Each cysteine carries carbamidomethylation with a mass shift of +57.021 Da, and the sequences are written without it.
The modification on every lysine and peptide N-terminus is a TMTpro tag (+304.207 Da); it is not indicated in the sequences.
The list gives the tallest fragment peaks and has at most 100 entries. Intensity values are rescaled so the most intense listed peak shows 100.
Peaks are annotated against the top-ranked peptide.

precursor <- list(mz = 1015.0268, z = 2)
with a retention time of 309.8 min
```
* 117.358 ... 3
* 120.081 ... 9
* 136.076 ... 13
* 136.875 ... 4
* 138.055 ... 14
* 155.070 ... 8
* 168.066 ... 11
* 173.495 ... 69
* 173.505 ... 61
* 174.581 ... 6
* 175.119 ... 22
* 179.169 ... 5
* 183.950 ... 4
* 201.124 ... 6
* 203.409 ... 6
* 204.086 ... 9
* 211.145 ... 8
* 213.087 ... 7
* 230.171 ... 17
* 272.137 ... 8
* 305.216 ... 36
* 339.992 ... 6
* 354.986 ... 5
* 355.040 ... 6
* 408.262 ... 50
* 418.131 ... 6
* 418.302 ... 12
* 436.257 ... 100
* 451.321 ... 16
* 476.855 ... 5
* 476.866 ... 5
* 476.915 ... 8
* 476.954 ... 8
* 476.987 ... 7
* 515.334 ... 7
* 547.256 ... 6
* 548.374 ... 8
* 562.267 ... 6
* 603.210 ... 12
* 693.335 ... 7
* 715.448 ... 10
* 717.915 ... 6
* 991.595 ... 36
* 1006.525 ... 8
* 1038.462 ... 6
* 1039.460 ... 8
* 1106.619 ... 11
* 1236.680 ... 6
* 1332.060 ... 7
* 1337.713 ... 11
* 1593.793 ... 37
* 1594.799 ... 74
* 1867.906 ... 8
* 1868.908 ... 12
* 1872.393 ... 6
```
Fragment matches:
y1: 175.12
y4: 515.33
y6: 715.45
y8: 991.60
y9: 1106.62
y13: 1593.79
b1: 436.26
b3: 693.34
b6: 1038.46
y2-NH3: 272.14
a1: 408.26
prec-NH3²⁺: 1006.53
internal PCTED: 603.21
immonium Y: 136.08
cleaved tag: 305.22
b6 13C: 1039.46
Peptide: MPCTEDYLSLILNR
Certainty: near certain, 99%
Elemental formula: C82[13C]7H146N20[15N]2O27S2
Monoisotopic mass: 2028.0345 Da
Error: +2.3 ppm
Share of listed intensity explained: 44%
Bond coverage: 7 of 13
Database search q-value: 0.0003
From protein: Albumin (ALB, P02769)
Protein's organism: Bos taurus

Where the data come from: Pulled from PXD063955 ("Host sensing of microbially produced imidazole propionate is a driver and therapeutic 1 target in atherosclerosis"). The sample analysed here came from Mus musculus. The protein sample was treated with trypsin for digestion. Instrument: Orbitrap Fusion; fragmentation: HCD.